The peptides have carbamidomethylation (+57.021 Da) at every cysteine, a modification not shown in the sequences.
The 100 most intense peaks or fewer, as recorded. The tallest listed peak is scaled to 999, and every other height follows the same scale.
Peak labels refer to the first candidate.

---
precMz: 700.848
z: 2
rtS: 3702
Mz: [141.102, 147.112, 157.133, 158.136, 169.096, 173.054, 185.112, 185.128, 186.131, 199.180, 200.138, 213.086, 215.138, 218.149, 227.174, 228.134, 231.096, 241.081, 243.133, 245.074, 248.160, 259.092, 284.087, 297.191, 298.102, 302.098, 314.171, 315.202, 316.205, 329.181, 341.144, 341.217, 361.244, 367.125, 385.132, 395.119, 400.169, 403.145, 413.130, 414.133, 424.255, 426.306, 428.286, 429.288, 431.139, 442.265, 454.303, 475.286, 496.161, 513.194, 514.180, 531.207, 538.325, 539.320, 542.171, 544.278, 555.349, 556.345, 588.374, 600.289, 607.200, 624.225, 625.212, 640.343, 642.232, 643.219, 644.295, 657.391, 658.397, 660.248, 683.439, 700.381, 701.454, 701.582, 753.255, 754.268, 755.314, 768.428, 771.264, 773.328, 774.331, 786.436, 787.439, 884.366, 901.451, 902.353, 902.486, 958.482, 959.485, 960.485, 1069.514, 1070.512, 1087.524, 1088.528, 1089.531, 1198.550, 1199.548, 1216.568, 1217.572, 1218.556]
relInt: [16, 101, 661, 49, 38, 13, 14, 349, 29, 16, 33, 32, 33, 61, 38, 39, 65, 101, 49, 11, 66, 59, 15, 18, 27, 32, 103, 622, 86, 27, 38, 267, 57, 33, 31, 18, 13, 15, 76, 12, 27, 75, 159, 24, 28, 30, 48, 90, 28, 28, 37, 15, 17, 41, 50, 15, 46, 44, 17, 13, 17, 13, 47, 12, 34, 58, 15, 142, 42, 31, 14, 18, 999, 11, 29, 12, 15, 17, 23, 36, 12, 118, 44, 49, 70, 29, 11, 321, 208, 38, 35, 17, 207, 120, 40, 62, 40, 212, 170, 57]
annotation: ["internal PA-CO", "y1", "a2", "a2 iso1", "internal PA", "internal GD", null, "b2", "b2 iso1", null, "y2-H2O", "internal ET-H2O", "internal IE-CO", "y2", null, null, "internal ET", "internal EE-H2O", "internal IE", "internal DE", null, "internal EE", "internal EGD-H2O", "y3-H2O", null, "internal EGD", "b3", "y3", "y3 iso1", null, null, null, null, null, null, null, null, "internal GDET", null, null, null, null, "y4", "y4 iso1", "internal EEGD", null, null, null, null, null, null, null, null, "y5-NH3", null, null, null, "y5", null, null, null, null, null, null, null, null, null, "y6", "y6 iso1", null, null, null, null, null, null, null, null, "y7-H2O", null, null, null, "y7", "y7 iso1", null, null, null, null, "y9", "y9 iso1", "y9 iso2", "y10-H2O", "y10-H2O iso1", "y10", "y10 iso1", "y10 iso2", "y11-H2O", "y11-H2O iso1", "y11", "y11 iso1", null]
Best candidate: AIEEGDETQLPAK 99%
PTMs: none
Formula: C59H97N15O24
Theoretical neutral mass: 1399.6831 Da
Matched intensity: 62%
Cleavages seen: 10 of 12
Source protein: Transcriptional regulator (B9G79_00555, A0A1Z3N3V0)
Position in protein: 35-47
Protein's organism: Bdellovibrio bacteriovorus
Order not fixed by the main ion series: A1-I2, G5-D6

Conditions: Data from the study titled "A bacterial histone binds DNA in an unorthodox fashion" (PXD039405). Digestion enzyme: trypsin. Spectra were acquired by HCD fragmentation.